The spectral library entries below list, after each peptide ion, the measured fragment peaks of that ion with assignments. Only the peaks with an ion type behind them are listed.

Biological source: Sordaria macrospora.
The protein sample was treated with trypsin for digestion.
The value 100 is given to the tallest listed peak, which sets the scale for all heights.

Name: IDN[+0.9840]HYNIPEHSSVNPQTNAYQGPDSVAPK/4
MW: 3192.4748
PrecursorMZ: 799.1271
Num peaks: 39
226.119 19 int PQ
226.154 5 y2-H2O+
244.166 28 y2+
287.136 4 int TNA
292.128 8 int YQ
315.202 21 y3+
357.196 3 y7++
441.210 6 int NPQT
481.202 9 b4+
501.304 11 y5+
512.249 9 int PQTNA
637.291 4 int PEHSSV
644.278 8 b5+
713.384 26 y7+
758.310 12 b6+
770.406 100 y8+
853.387 6 b7-H2O+
871.394 36 b7+
880.451 8 y9-H2O+
881.438 47 y9-NH3+
898.461 29 y9+
1061.525 49 y10+
1066.970 5 b19++
1097.480 4 b9+
1132.564 14 y11+
1234.535 5 b10+
1246.607 15 y12+
1321.576 3 b11+
1347.638 9 y13+
1489.668 9 b13-H2O+
1507.660 18 b13+
1603.711 12 b14-H2O+
1604.687 4 b14-NH3+
1621.722 88 b14+
1718.753 4 b15+
1846.837 11 b16+
2061.904 4 b18+
2115.903 4 b19-NH3+
2132.970 6 b19+
Chance of being right: 85%
Not ruled out: IDNHYN[+0.9840]IPEHSSVNPQTNAYQGPDSVAPK [5%]

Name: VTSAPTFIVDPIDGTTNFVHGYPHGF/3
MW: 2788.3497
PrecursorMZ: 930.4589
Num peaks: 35
199.108 11 int PT
201.123 18 b2+
213.158 2 int IV
233.166 4 int FI-CO
235.118 7 int PH
249.122 3 int TF
261.161 3 int FI
270.146 33 b3-H2O+
288.156 3 b3+
326.170 6 int DPI
328.164 16 int PTF-H2O
331.197 2 a4+
341.181 20 b4-H2O+
346.175 27 int PTF
359.192 2 b4+
360.166 7 y3+
439.209 16 y4-H2O+
441.194 2 int DPID
457.217 27 y4+
459.261 26 int PTFI
558.326 10 int PTFIV
620.279 3 y5+
673.354 27 int PTFIVD
677.307 19 y6+
717.335 2 y13++
814.364 29 y7+
913.425 11 y8+
1060.491 5 y9+
1174.542 6 y10+
1207.577 5 y22-NH3++
1275.592 9 y11+
1433.643 33 y13+
1548.667 11 y14+
1758.828 100 y16+
1873.852 15 y17+
Chance of being right: 99%

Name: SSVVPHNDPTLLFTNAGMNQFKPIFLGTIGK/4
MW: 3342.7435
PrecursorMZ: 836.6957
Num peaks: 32
233.165 6 int LF-CO
235.119 9 int PH
243.109 7 int NQ
249.124 7 int FT
256.129 31 b3-H2O+
261.160 7 int LF
274.140 23 b3+
317.218 12 y3+
373.209 8 b4+
464.189 29 int PHND
475.287 22 y5+
588.366 10 y6+
662.293 11 int PHNDPT
735.444 21 y7+
861.483 15 y16++
945.577 91 y9+
1016.479 57 b10-H2O+
1033.539 6 y19-H2O++
1034.502 58 b10+
1073.670 16 y10+
1129.563 30 b11-H2O+
1147.575 77 b11+
1220.749 19 y11+
1260.664 49 b12+
1462.827 12 y13+
1463.841 21 y13+ M+1
1650.903 43 y15+
1835.981 77 y17+
1919.986 21 y18-NH3+
1937.036 100 y18+
2084.102 97 y19+
2197.181 32 y20+
Chance of being right: 99%